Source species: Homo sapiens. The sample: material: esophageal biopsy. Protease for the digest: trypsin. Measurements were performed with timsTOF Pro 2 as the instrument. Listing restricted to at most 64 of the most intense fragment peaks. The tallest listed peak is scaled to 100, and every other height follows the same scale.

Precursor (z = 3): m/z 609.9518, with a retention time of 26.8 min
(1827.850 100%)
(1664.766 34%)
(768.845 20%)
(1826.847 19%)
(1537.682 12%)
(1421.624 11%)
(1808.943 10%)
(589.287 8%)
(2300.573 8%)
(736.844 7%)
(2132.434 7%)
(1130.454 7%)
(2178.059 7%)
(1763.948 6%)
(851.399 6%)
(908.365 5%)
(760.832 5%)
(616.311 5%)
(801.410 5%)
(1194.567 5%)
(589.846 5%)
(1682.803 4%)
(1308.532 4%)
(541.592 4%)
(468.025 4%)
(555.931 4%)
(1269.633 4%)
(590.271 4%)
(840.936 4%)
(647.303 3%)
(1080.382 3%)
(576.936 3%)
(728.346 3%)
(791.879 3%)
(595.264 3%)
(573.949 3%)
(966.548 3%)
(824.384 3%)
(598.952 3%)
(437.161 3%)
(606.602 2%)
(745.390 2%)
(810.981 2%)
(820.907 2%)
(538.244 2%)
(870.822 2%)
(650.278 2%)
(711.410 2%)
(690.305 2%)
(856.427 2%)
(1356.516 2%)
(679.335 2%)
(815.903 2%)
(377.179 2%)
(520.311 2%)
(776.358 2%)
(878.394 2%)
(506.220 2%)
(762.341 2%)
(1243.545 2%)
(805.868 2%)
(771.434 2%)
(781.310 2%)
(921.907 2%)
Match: YKDQDEEDRELIM(ox)K (prob. 0.99)
Modified residues: oxidation on M13 | Calculated monoisotopic mass: 1826.8356 Da | Precursor mass error: -1.1 ppm | Protein's organism: Homo sapiens | Measured neutral mass: 1826.834 Da | Stretches of unproven order: D3-Q4, D8-E10, I12-K14
Fragment matches: {"y4": 520.311, "y10^2": 647.303, "y12^2": 768.845, "y13": 1664.766, "b5": 650.278, "b7": 908.365, "b10": 1308.532, "b11": 1421.624, "y12-CH4SO^2": 736.844, "y13-NH3^2": 824.384, "prec": 1827.850}